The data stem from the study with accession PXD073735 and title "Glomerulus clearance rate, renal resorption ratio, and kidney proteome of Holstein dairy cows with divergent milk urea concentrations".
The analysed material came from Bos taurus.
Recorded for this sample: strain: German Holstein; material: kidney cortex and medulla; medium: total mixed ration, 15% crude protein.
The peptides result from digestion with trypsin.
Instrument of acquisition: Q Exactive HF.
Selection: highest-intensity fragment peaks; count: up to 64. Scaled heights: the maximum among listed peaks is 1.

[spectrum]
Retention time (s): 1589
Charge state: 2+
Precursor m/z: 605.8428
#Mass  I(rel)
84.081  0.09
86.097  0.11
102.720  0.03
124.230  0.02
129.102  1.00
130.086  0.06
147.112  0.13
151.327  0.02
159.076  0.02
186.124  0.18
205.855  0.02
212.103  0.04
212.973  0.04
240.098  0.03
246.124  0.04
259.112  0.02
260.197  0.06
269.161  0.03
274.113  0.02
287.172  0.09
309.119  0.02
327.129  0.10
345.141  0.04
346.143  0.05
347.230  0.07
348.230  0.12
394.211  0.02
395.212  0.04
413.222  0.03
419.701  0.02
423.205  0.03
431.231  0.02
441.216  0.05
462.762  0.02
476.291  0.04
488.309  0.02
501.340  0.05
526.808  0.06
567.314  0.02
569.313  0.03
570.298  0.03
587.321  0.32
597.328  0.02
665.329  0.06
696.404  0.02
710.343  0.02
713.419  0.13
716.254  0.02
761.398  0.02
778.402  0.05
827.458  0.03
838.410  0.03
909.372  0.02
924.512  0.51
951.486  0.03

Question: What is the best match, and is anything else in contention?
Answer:
1. TGKPNPDQLLK - 0.99

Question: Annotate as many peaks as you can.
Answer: imm K-NH3 = 84.081, imm L/I = 86.097, y1-H2O = 129.102, y1-NH3 = 130.086, y1 = 147.112, b2 = 159.076, y2 = 260.197, b3-H2O = 269.161, b3 = 287.172, NPD internal = 327.129, b8^2 = 419.701, y8^2 = 462.762, y4 = 501.340, y9^2 = 526.808, PDQLL internal = 567.314, prec-NH3^2 = 597.328, PNPDQL internal = 665.329, y6-NH3 = 696.404, b7 = 710.343, y6 = 713.419, y7 = 827.458, b8 = 838.410, y8 = 924.512, b9 = 951.486